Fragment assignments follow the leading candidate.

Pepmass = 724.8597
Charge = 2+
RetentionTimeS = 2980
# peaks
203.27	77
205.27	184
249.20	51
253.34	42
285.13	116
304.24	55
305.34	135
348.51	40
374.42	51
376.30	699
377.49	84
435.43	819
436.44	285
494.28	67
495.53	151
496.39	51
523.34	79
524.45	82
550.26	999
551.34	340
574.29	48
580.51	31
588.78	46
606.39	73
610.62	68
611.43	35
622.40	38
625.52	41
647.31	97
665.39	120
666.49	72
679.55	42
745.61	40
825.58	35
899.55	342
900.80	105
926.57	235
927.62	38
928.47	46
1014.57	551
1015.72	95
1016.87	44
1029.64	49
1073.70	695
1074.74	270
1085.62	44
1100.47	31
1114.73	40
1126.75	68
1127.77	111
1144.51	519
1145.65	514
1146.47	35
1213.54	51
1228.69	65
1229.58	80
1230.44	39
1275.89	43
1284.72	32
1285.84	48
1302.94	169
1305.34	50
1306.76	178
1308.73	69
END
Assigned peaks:
435.43 → y3 +LFR
550.26 → y4 +D
665.39 → y5 +D
825.58 → y6 +C[Carbamidomethyl]
926.57 → y7 +T
1073.70 → y8 +F
376.30 → b1 +[iTRAQ8plex]-A
523.34 → b2 +F
899.55 → b5 +TC[Carbamidomethyl]D
1014.57 → b6 +D
1127.77 → b7 +L
304.24 → y2-H2O
305.34 → y2-NH3
647.31 → y5-H2O
606.39 → b3-H2O
348.51 → a1
495.53 → a2
377.49 → b1 13C
436.44 → y3 13C
551.34 → y4 13C
927.62 → y7 13C
1015.72 → b6 13C
1074.74 → y8 13C
Putative IDs:
#1 [iTRAQ8plex]-AFTC[Carbamidomethyl]DDLFR: 0.99
Mods: an iTRAQ 8-plex tag on the N-terminus and carbamidomethylation on C4 | Mass error: -1.7 ppm | Cleavages seen: 7 of 8 | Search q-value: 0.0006 | Observed mass: 1447.705 Da

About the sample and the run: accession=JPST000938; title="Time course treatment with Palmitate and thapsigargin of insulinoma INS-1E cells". The sample was obtained from Rattus rattus. Proteins digested, iTRAQ 8-plex labelled, pooled, fractionated by liquid chromatography (fractions each run separately), analysed by LC-MS/MS on LTQ Orbitrap Velos. Experimental condition: material: INS-1E insulinoma cells; strain: INS-1E. Digestion enzyme: trypsin. Fragment spectra were generated by CID and measured on LTQ Orbitrap Velos. Fragment masses are of low resolution, good to about 0.5 m/z.